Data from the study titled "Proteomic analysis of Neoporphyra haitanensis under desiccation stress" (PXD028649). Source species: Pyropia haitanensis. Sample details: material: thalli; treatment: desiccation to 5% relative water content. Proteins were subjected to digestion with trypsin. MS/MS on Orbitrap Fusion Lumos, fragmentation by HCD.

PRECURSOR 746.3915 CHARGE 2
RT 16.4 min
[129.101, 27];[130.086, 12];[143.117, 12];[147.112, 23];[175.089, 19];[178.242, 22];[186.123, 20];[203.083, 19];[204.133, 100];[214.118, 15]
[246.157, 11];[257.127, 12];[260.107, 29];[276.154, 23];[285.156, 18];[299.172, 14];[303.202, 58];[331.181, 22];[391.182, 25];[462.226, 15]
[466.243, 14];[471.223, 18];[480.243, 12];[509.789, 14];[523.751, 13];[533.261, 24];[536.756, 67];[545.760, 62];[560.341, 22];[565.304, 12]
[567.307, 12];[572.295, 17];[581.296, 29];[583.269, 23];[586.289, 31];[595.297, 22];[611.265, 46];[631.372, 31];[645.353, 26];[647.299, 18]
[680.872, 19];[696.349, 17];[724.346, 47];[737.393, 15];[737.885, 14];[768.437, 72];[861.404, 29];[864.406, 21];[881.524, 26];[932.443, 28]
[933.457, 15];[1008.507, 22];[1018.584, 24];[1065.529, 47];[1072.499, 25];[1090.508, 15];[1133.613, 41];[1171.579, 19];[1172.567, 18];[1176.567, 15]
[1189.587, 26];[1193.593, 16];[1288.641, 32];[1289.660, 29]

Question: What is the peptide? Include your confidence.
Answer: MAGVDHIHAGTVVGK (0.99)

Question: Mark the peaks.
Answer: y1 +K at 147.112, y2 +G at 204.133, y3 +V at 303.202, y6 +GTV at 560.341, y7 +A at 631.372, y8 +H at 768.437, y9 +I at 881.524, y10 +H at 1018.584, y10^2 at 509.789, y11 +D at 1133.613, y11^2 at 567.307, y13^2 +GV at 645.353, y14^2 +A at 680.872, b2 +MA at 203.083, b3 +G at 260.107, b6 +VDH at 611.265, b7 +I at 724.346, b8 +H at 861.404, b9 +A at 932.443, b11 +GT at 1090.508, b11^2 at 545.760, b12 +V at 1189.587, b12^2 at 595.297, b13 +V at 1288.641, y1-H2O at 129.101, y1-NH3 at 130.086, y2-H2O at 186.123, b11-H2O at 1072.499, b11-H2O^2 at 536.756, b12-H2O at 1171.579, b12-H2O^2 at 586.289, a2 at 175.089, a6 at 583.269, a7 at 696.349, prec-H2O^2 at 737.393, prec-NH3^2 at 737.885

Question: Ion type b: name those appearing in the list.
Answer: b2, b3, b6, b7, b8, b9, b11, b12 and b13.

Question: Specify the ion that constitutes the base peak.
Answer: The peak at m/z 204.133 belongs to y2, i.e. the last 2 residues (GK), charge 1+.

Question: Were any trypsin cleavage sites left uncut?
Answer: None present.

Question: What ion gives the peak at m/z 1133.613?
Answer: Assignment for m/z 1133.613: y11, i.e. the last 11 residues (DHIHAGTVVGK), charge 1+.